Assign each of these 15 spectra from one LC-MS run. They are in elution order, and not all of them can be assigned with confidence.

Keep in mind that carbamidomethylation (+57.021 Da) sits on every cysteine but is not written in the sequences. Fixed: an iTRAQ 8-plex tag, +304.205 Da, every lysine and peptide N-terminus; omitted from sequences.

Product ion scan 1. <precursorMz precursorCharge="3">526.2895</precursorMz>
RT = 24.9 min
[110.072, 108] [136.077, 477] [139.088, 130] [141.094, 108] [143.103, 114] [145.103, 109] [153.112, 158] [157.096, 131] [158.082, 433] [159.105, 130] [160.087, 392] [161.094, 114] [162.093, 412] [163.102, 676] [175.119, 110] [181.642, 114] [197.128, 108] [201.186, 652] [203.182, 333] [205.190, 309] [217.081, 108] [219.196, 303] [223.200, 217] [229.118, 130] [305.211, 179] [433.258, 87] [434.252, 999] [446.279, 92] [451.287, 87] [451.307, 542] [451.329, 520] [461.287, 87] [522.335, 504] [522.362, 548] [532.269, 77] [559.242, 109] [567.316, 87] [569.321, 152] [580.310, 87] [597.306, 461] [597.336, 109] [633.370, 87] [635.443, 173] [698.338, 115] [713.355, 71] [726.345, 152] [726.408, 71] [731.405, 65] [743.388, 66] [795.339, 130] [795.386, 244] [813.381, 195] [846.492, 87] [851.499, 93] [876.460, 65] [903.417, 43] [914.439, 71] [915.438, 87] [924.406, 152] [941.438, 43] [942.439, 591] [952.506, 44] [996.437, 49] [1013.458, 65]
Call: EYESELAK - fair, 65%
Precursor neutral mass: 1575.847 Da
Interpreted peaks:
434.252,b1
942.439,b5
522.362,y2
136.077,imm. Y
795.386,b4-18
813.381,b4
305.211,whole tag
635.443,y3
569.321,a2
851.499,y5
914.439,a5

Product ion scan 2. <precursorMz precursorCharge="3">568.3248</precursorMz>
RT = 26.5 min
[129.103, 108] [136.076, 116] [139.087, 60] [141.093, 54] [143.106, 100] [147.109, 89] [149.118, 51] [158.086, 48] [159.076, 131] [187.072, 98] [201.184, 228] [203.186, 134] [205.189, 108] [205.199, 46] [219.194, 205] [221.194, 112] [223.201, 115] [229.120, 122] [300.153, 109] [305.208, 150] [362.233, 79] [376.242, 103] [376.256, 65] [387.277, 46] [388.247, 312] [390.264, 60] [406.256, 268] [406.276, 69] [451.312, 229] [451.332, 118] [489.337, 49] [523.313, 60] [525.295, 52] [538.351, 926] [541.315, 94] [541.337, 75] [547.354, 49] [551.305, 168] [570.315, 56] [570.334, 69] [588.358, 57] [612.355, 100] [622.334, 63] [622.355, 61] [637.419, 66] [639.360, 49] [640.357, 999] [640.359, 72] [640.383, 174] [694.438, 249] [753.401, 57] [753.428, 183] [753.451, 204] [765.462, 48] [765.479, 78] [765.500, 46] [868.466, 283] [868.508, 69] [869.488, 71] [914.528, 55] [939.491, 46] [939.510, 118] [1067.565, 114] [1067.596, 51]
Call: TYALNAAGVSK - good, 90%
Modifications: only the fixed ones
Protein match: Titin (TTN, A0ABI8A553)
Position in protein: 31058-31068
Precursor neutral mass: 1701.953 Da
Interpreted peaks:
538.351,y2
406.256,b1
694.438,y4
451.312,y1
753.451,b4
551.305,b2-18
136.076,imm. Y
612.355,a3
765.479,y5
541.337,a2
640.359,b3
637.419,y3
622.355,b3-18
523.313,y8-18(2+)

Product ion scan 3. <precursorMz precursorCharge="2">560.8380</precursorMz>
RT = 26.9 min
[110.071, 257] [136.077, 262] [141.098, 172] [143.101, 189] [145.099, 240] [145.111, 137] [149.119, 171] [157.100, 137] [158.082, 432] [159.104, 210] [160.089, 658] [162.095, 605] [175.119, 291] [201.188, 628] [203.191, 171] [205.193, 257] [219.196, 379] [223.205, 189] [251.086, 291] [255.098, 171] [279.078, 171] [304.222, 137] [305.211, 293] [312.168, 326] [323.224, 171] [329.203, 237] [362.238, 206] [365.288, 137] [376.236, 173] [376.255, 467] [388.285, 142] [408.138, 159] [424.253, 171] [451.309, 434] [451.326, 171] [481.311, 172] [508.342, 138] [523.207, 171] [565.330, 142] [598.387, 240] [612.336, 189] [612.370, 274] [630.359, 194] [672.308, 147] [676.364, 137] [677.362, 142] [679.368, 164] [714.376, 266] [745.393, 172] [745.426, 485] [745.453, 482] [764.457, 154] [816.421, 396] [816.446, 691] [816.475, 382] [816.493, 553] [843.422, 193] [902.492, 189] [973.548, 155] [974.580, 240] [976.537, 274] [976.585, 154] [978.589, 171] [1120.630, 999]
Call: APQVVFR - good, 85%
Modifications: only the fixed ones
Protein match: Non-specific serine/threonine protein kinase (TMEM132A, A0ABI7ZWD4)
Position in protein: 4421-4427
Precursor neutral mass: 1119.661 Da
Interpreted peaks:
745.426,y6
376.255,b1
305.211,whole tag
175.119,y1

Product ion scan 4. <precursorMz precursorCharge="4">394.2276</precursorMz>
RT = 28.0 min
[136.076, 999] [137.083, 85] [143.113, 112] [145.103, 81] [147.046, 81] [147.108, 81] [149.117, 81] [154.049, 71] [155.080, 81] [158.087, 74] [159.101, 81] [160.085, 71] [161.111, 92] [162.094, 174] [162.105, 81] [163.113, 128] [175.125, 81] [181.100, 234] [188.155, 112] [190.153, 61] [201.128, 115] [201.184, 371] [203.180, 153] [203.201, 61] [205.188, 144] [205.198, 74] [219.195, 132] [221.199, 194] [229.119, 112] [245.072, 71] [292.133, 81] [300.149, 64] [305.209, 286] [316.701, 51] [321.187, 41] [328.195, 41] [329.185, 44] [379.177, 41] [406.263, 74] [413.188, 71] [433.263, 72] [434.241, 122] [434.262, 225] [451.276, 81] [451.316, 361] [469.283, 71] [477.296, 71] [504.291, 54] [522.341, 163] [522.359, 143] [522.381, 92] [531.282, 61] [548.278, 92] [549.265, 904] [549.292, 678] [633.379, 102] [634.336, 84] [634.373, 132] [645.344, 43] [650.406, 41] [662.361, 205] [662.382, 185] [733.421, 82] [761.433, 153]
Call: EDLVYQAK - firm, 99%
Modifications: only the fixed ones
Protein match: 14-3-3 domain-containing protein (YWHAE, A0ABI8AMK1)
Position in protein: 5-12
Precursor neutral mass: 1572.881 Da
Interpreted peaks:
136.076,imm. Y
549.292,b2
451.316,y1
434.262,b1
662.361,b3
761.433,b4
522.359,y2
634.373,a3
633.379,y3-17
406.263,a1
531.282,b2-18
650.406,y3

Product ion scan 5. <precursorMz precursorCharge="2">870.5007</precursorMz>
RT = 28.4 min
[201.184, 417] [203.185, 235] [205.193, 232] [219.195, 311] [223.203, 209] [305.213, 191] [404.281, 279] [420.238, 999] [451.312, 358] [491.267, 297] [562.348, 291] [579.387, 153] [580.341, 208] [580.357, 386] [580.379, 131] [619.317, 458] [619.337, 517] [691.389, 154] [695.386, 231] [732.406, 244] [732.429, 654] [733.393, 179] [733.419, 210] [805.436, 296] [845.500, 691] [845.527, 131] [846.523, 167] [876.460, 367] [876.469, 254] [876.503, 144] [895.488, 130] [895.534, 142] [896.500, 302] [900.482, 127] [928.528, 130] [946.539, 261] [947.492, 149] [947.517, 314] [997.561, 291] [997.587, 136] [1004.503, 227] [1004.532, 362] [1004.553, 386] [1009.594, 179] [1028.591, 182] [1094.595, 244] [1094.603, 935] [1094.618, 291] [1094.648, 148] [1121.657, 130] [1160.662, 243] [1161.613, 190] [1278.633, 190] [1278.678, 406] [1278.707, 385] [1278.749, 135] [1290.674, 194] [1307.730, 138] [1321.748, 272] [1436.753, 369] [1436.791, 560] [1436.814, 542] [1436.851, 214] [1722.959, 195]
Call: DAQLITVDEK - firm, 99%
Modifications: only the fixed ones
Protein match: NADH dehydrogenase [ubiquinone] iron-sulfur protein 4, mitochondrial (NDUFS4, A0ABI7XQT1)
Position in protein: 49-58
Precursor neutral mass: 1738.987 Da
Interpreted peaks:
420.238,b1
845.500,b5
732.429,b4
619.337,b3
580.357,y2
451.312,y1
491.267,b2
562.348,y2-18
946.539,b6
1160.662,b8
695.386,y3
305.213,whole tag
1028.591,b7-17
895.488,y5
928.528,b6-18
1121.657,y7

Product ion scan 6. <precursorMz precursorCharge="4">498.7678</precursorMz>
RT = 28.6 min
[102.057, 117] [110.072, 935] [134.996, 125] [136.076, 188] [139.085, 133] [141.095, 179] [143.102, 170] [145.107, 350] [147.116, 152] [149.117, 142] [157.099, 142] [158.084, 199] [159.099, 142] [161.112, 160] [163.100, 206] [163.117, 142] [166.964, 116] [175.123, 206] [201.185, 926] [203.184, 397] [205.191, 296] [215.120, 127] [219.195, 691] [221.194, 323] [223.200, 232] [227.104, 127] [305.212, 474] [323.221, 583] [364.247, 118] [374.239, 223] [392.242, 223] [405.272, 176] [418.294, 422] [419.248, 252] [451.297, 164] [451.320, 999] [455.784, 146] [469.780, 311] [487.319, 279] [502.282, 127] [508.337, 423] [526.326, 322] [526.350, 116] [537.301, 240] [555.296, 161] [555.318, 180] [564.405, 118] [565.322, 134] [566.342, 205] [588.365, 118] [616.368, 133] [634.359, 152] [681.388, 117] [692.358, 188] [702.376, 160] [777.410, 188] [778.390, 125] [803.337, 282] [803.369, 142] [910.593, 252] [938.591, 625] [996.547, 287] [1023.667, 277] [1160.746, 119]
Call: no confident match
Precursor neutral mass: 1991.042 Da

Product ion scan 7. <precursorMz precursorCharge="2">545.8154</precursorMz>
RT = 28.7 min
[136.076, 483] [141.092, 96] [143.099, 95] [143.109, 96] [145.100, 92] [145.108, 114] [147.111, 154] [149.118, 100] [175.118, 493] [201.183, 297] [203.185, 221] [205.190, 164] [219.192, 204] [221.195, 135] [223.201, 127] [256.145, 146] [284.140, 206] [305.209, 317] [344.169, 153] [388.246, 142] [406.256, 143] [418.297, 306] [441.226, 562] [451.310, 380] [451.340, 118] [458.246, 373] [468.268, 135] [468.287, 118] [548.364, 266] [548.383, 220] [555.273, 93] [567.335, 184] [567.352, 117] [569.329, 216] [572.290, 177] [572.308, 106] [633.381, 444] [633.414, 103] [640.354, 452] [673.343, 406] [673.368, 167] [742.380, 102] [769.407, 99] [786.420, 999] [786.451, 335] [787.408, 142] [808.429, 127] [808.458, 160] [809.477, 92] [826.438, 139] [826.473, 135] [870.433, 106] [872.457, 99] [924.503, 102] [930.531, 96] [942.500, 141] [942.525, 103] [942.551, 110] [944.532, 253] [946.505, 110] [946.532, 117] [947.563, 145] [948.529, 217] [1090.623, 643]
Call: LGASPWR - tentative, 45%; or GLASPWR - speculative, 25%
The order of two neighbouring residues is in doubt.
Precursor neutral mass: 1089.616 Da
Interpreted peaks (best match):
1090.623,p
441.226,y3-17
175.118,y1
633.381,b4
673.343,y6
458.246,y3
305.209,whole tag
418.297,b1
344.169,y2-17

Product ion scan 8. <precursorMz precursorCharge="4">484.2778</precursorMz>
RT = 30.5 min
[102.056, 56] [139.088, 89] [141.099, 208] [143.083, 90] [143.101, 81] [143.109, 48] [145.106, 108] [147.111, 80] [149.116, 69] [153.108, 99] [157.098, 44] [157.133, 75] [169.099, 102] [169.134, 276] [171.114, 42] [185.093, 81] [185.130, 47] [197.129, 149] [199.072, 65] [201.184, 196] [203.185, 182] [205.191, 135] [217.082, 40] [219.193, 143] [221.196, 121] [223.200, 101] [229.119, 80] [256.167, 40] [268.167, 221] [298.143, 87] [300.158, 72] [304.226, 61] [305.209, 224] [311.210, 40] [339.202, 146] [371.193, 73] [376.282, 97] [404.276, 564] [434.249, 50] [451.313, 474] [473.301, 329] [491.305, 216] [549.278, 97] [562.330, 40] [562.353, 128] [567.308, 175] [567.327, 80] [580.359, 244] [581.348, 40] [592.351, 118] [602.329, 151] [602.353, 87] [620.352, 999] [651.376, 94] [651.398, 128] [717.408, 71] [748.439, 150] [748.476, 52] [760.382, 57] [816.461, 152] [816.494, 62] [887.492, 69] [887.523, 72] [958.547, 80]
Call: VSEPVAALDPAEK - firm, 99%
Modifications: only the fixed ones
Protein match: Myomesin 1 (MYOM1, A0ABI7WGJ8)
Position in protein: 607-619
Precursor neutral mass: 1933.082 Da
Interpreted peaks:
620.352,b3
404.276,b1
451.313,y1
473.301,b2-18
580.359,y2
305.209,whole tag
491.305,b2
567.308,internal PVAALD
816.461,b5
748.439,y4
339.202,internal PVAA
651.398,y3
562.353,y2-18
592.351,a3
376.282,a1
602.353,b3-18
958.547,b7
229.119,internal LD
371.193,internal AALD
887.523,b6
717.408,b4
199.072,internal SE-18
217.082,internal SE

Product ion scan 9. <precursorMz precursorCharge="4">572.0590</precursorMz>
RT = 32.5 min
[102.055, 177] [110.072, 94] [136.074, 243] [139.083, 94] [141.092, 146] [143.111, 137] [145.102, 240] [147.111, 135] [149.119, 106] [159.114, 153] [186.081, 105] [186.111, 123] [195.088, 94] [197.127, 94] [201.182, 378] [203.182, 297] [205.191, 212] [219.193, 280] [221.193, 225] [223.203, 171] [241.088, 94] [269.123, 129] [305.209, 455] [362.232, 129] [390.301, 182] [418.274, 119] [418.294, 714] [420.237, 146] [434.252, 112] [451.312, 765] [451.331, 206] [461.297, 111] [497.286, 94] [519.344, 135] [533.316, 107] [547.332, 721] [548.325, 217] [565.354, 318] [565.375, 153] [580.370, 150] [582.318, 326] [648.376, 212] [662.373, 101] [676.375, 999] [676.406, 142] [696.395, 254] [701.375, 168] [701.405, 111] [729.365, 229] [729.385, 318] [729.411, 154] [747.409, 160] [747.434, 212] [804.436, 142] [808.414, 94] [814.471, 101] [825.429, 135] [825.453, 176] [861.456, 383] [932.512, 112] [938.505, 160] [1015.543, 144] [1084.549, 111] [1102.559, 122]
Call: LEEAGGATSVQIEMNK - firm, 99%
Modifications: only the fixed ones
Protein match: Myosin-7 (MYH7, A0ABI7YM36)
Position in protein: 1150-1165
Precursor neutral mass: 2284.207 Da
Interpreted peaks:
676.375,b3
451.312,y1
547.332,b2
418.294,b1
305.209,whole tag
861.456,b6
565.354,y2
696.395,y3
548.325,y2-17
648.376,a3
390.301,a1
102.055,imm. E
825.453,y4
747.409,b4
938.505,y5
729.411,b4-18
1015.543,b8-18
804.436,b5
519.344,a2
1102.559,b9-18
932.512,b7
808.414,y4-17

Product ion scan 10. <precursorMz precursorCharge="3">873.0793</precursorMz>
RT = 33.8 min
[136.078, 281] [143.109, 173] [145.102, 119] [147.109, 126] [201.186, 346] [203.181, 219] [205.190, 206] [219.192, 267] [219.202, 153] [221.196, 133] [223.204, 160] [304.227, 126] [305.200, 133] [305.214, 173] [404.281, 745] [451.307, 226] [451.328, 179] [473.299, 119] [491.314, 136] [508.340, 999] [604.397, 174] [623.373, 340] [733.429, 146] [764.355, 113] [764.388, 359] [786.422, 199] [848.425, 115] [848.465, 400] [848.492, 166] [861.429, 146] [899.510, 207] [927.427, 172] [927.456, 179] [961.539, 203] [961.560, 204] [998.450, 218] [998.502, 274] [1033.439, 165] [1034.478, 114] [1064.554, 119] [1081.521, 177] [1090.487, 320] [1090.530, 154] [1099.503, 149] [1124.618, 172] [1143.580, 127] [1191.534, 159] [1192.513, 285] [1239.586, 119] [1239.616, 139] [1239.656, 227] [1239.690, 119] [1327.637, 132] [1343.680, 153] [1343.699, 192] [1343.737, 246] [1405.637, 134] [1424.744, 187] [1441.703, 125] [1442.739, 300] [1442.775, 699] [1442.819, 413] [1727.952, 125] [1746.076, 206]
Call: GEASDYATLDVTGGDYTTYASR - good, 90%
Modifications: only the fixed ones
Protein match: Titin (TTN, A0ABI8A553)
Position in protein: 34596-34617
Precursor neutral mass: 2616.216 Da
Interpreted peaks:
1090.487,y10
136.078,imm. Y
1081.521,b8-18
305.214,whole tag
927.427,b6
1033.439,y9
1191.534,y11
1099.503,b8
1405.637,y13
1327.637,b10

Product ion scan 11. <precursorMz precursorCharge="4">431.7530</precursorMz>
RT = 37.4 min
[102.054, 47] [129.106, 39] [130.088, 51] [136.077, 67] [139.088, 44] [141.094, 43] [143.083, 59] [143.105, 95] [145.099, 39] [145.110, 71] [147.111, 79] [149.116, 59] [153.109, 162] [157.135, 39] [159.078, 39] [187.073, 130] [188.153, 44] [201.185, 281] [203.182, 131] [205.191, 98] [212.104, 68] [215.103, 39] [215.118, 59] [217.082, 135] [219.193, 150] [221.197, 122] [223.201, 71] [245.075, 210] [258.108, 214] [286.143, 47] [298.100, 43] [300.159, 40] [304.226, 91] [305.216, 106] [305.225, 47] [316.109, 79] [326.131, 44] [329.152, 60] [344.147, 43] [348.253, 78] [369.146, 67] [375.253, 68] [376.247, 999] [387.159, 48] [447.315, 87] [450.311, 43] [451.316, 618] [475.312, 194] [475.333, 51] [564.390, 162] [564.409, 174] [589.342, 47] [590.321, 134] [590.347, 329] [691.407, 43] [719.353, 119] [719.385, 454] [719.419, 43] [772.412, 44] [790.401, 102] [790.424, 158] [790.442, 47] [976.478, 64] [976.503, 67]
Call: AVDEAADALLK - firm, 99%
Modifications: only the fixed ones
Protein match: MICOS complex subunit MIC60 (IMMT, A0ABI7VZU1)
Position in protein: 286-296
Precursor neutral mass: 1722.983 Da
Interpreted peaks:
376.247,b1
451.316,y1
719.385,b4
590.347,b3
258.108,internal AAD
245.075,internal DE
475.312,b2
564.409,y2
790.424,b5
217.082,internal DE-28
447.315,a2
348.253,a1
976.478,b7
102.054,imm. E
326.131,internal VDE-18
772.412,b5-18
344.147,internal VDE
215.103,internal VD

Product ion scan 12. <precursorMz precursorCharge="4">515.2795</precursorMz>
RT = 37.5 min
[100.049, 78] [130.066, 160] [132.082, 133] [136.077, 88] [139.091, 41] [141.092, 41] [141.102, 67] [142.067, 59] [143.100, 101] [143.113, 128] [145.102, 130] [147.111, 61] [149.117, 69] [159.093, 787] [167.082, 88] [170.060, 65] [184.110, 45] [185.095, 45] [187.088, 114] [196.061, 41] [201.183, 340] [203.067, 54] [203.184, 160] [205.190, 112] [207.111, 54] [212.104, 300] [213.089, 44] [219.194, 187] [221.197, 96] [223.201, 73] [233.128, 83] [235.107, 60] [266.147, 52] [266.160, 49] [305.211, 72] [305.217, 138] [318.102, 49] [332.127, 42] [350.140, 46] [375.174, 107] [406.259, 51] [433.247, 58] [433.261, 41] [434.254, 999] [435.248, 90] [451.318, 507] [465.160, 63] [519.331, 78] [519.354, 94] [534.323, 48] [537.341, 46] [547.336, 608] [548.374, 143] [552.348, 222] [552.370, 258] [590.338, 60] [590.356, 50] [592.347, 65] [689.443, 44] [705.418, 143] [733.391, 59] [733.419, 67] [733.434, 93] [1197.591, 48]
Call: no peptide assigned
Precursor neutral mass: 2057.089 Da

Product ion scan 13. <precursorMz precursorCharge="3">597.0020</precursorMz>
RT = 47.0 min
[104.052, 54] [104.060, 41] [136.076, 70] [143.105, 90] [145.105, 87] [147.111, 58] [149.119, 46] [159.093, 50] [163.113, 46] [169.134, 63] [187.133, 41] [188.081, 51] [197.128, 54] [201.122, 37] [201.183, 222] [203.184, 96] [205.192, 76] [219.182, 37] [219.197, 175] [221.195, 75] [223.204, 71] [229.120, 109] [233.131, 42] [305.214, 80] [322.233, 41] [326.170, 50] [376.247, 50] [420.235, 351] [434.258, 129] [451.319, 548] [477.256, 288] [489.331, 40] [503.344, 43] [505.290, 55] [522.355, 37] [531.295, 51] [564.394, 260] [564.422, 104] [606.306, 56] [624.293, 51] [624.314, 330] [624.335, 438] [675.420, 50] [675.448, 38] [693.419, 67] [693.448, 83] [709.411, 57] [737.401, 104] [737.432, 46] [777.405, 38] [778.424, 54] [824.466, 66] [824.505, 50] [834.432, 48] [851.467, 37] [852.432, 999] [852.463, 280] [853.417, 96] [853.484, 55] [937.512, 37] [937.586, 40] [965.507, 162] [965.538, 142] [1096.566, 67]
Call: DGFIDLMELK - firm, 99%
Modifications: only the fixed ones
Precursor neutral mass: 1787.984 Da
Interpreted peaks:
852.432,b5
451.319,y1
624.335,b3
420.235,b1
477.256,b2
564.394,y2
965.538,b6
229.120,internal ID
737.401,b4
693.448,y3
305.214,whole tag
1096.566,b7
104.052,imm. M
834.432,b5-18
937.586,y5
201.122,internal ID-28

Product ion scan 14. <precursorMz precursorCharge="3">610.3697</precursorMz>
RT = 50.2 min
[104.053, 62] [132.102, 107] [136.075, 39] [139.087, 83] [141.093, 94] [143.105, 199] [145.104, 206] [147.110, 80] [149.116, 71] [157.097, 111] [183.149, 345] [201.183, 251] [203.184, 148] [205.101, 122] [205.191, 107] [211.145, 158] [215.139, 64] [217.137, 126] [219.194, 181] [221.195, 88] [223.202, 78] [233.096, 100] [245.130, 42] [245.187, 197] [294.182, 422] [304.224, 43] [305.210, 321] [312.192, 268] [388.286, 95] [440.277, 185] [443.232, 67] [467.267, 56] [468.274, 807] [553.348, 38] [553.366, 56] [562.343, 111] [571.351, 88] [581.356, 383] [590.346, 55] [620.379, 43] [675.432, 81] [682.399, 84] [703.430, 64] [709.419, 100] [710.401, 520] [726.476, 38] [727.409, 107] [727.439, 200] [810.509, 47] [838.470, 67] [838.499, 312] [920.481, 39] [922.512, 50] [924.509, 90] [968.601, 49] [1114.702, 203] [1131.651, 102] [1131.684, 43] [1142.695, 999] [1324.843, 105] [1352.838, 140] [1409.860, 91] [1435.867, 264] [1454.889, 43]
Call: YLEKPITMLL - firm, 99%
Modifications: only the fixed ones
Protein match: Acetyltransferase component of pyruvate dehydrogenase complex (DLAT, A0ABI7ZC99)
Position in protein: 638-647
Precursor neutral mass: 1828.087 Da
Interpreted peaks:
1142.695,b4
468.274,b1
710.401,b3
294.182,internal PIT-18
581.356,b2
183.149,internal PI-28
305.210,whole tag
312.192,internal PIT
1435.867,b7-18
1114.702,a4
727.439,b7(2+)
245.187,y2
440.277,a1
211.145,internal PI
1352.838,b6
217.137,internal ML-28
205.101,internal TM-28
132.102,y1
1324.843,a6
233.096,internal TM
682.399,a3
675.432,internal LEK
443.232,internal PITM
215.139,internal IT
104.053,imm. M
553.366,a2
620.379,b5(2+)
245.130,internal ML
136.075,imm. Y

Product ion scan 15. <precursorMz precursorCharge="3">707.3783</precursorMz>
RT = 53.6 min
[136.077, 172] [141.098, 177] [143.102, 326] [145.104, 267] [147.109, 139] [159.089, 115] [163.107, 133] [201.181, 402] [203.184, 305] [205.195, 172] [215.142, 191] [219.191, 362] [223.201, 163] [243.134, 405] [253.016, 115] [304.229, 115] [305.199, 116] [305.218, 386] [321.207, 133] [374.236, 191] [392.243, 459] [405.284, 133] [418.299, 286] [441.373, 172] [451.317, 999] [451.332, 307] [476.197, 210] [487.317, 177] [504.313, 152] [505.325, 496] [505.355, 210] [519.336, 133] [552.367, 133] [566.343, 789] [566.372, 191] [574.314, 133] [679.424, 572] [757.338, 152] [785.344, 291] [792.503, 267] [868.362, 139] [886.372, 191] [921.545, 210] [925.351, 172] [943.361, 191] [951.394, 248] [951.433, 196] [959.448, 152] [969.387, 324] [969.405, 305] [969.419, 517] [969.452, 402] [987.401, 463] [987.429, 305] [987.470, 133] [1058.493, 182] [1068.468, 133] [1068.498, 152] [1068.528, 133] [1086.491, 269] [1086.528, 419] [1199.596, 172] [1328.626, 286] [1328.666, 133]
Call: unidentified
Precursor neutral mass: 2119.113 Da

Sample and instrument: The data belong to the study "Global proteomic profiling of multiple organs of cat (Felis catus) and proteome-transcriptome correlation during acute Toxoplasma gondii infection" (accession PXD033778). Sample: Felis catus. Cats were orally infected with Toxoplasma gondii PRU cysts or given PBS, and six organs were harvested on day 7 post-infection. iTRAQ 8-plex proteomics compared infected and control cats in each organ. Sample conditions: time: 7 days post-infection. The peptides come from proteins digested with trypsin. Tandem mass spectra were obtained on TripleTOF 5600.